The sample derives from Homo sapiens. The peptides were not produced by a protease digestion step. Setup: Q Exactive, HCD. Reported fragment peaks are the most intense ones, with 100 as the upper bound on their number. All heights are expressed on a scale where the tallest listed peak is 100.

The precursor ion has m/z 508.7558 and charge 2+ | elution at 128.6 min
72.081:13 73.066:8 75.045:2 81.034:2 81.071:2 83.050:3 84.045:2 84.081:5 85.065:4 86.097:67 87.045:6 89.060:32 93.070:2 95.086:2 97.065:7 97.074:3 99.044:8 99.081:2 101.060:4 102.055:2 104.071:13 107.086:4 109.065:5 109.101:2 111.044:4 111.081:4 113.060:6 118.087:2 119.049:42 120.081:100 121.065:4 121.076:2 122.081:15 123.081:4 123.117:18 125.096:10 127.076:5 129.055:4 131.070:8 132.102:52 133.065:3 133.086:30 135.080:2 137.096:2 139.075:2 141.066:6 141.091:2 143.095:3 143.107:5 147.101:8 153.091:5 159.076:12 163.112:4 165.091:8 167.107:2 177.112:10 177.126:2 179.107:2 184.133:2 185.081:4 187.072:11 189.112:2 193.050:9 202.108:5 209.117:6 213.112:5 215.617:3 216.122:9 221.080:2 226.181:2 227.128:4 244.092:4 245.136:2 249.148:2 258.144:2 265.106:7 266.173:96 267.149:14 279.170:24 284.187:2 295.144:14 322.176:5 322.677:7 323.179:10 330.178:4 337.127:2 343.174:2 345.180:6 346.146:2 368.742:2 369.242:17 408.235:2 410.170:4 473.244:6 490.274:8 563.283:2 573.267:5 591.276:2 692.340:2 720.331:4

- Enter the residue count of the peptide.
  Its length is 9 residues.

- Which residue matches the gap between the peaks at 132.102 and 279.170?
  Difference 147.068, in line with phenylalanine (F) (residue mass 147.068).

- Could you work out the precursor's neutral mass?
  That works out to 1015.497 Da: (m/z − 1.00728) × 2.

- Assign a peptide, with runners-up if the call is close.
  GEGSLFFFL (0.90)

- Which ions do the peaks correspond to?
  132.102 → y1
279.170 → y2
187.072 → b2
244.092 → b3
591.276 → b6
573.267 → b6-H2O
720.331 → b7-H2O
159.076 → a2
563.283 → a6
258.144 → int GSL
84.045 → imm E-H2O
86.097 → imm L/I
102.055 → imm E
120.081 → imm F

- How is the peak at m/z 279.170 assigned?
  mz=279.170; ion=y2; description=the last 2 residues (FL), charge 1+

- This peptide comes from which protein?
  Armadillo repeat-containing X-linked protein 3 (ARMCX3, Q9UH62), residues 329 to 337.

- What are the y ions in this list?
  y1 and y2.

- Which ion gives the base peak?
  The ion at m/z 120.081 is imm F, corresponding to the immonium ion of phenylalanine.